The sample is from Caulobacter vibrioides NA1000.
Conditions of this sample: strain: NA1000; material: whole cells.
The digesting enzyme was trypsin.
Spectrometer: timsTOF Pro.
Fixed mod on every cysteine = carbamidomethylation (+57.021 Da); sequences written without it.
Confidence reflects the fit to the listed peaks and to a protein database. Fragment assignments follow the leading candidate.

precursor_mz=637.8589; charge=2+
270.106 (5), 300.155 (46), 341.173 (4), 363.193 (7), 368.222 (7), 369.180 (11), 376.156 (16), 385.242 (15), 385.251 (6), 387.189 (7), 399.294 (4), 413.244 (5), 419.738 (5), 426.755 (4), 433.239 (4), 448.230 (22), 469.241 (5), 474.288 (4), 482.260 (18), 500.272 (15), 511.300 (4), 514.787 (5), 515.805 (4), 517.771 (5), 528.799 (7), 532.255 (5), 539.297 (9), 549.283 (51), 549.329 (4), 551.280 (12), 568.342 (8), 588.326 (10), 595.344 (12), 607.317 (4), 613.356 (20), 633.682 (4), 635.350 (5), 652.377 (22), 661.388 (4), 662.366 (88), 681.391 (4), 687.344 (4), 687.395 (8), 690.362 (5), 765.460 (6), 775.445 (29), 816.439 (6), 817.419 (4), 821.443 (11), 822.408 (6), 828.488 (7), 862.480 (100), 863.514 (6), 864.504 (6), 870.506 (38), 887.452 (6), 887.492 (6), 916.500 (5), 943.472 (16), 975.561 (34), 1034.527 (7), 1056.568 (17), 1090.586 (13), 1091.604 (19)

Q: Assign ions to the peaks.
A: y4 = 448.23; y5 +T = 549.28; y6 +L = 662.37; y7 +I = 775.45; y8 +S = 862.48; y9 +I = 975.56; y10 +D = 1090.59; b3 +LAD = 300.16; b4 +I = 413.24; b5 +S = 500.27; b6 +I = 613.36; y5-17 = 532.26; b5-18 = 482.26; b6-18 = 595.34; a4 = 385.24; int(ADIS) = 387.19

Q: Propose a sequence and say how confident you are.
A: LADISILTAAMR
Confidence in the match: secure
Other candidates: -

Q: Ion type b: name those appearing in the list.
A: b3, b4, b5 and b6.

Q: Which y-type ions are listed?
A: y4, y5, y6, y7, y8, y9 and y10.